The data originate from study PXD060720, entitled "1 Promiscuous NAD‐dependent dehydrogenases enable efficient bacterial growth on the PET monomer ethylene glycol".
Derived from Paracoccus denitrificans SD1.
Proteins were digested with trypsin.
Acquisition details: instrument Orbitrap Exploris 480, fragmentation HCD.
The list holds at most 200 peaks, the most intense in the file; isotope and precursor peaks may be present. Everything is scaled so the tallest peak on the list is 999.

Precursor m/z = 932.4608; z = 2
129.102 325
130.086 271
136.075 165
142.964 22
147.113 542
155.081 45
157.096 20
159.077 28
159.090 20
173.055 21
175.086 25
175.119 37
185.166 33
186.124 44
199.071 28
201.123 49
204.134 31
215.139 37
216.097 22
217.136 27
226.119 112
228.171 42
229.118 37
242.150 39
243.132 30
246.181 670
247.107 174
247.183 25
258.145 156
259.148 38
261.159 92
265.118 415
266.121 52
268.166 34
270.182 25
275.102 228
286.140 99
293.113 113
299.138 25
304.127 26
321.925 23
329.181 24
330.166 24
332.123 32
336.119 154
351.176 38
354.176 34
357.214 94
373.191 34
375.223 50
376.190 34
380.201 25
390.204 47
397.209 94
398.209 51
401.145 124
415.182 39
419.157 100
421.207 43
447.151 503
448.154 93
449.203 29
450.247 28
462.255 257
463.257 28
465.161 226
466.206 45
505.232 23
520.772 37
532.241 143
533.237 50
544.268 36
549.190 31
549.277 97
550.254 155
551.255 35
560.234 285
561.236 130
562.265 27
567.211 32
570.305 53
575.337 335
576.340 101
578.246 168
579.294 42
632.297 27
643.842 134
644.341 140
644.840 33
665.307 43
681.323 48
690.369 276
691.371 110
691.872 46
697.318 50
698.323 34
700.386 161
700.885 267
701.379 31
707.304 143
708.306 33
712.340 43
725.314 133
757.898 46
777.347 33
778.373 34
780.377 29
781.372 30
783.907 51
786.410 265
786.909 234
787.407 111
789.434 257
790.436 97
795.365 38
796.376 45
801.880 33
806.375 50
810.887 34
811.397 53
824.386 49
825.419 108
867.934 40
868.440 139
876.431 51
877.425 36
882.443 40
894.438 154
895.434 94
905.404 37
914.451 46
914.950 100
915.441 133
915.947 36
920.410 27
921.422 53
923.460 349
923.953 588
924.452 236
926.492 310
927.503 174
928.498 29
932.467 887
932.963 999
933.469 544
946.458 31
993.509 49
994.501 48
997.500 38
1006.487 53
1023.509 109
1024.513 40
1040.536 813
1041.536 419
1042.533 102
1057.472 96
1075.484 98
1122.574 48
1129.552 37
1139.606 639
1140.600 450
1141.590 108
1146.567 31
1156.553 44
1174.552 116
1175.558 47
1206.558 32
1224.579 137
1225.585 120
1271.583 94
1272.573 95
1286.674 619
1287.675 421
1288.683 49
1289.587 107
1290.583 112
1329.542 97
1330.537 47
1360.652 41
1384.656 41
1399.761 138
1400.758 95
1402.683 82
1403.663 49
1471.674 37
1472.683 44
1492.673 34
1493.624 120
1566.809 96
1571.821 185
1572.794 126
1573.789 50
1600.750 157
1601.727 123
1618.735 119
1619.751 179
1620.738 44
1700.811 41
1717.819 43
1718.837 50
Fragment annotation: 147.113 y1, 246.181 y2, 375.223 y3, 462.255 y4, 575.337 y5, 690.369 y6, 789.434 y7, 926.492 y8, 1040.536 y9, 520.772 y9++, 1139.606 y10, 570.305 y10++, 1286.674 y11, 643.842 y11++, 1399.761 y12, 700.386 y12++, 757.898 y13++, 1571.821 y14, 786.410 y14++, 867.934 y15++, 293.113 b2, 465.161 b4, 578.246 b5, 725.314 b6, 824.386 b7, 1075.484 b9, 1174.552 b10, 1289.587 b11, 1402.683 b12, 1618.735 b14, 1717.819 b15, 129.102 y1-H2O, 130.086 y1-NH3, 228.171 y2-H2O, 357.214 y3-H2O, 1023.509 y9-NH3, 1122.574 y10-NH3, 275.102 b2-H2O, 332.123 b3-H2O, 447.151 b4-H2O, 560.234 b5-H2O, 707.304 b6-H2O, 806.375 b7-H2O, 920.410 b8-H2O, 1057.472 b9-H2O, 1156.553 b10-H2O, 1271.583 b11-H2O, 1384.656 b12-H2O, 1471.674 b13-H2O, 1472.683 b13-NH3, 1601.727 b14-NH3, 265.118 a2, 550.254 a5, 697.318 a6, 923.460 precursor-H2O++, 923.953 precursor-NH3++, 173.055 int. GD, 201.123 int. LS, 229.118 int. DL, 261.159 int. LF, 286.140 int. GDL, 330.166 int. LSE, 336.119 int. YGD, 351.176 int. VNH, 376.190 int. DLF, 449.203 int. YGDL, 450.247 int. VNHV, 466.206 int. NHVD, 136.075 imm. Y, 247.183 y2 M+1, 266.121 a2 M+1, 448.154 b4-H2O M+1, 463.257 y4 M+1, 551.255 a5 M+1, 561.236 b5-H2O M+1, 576.340 y5 M+1, 644.341 y11++ M+1, 644.840 y11++ M+2, 691.371 y6 M+1, 698.323 a6 M+1, 700.885 y12++ M+1, 708.306 b6-H2O M+1, 786.909 y14++ M+1, 787.407 y14++ M+2, 790.436 y7 M+1, 924.452 precursor-NH3++ M+1, 927.503 y8 M+1, 928.498 y8 M+2, 1024.513 y9-NH3 M+1, 1041.536 y9 M+1, 1042.533 y9 M+2, 1140.600 y10 M+1, 1175.558 b10 M+1, 1287.675 y11 M+1, 1288.683 y11 M+2, 1290.583 b11 M+1, 1400.758 y12 M+1, 1619.751 b14 M+1
Best hit: EYGDLFVNHVDLSEVK
Conf.: firm
Runners-up: none
Modified residues: none
Mass error: +1.1 ppm
Bonds covered: 15 of 15
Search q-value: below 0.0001
Source protein: ATP synthase gamma chain (atpG, A1B8N9)
Protein positions: 132-147
Taxon: Paracoccus denitrificans
Order not shown by the fragments: none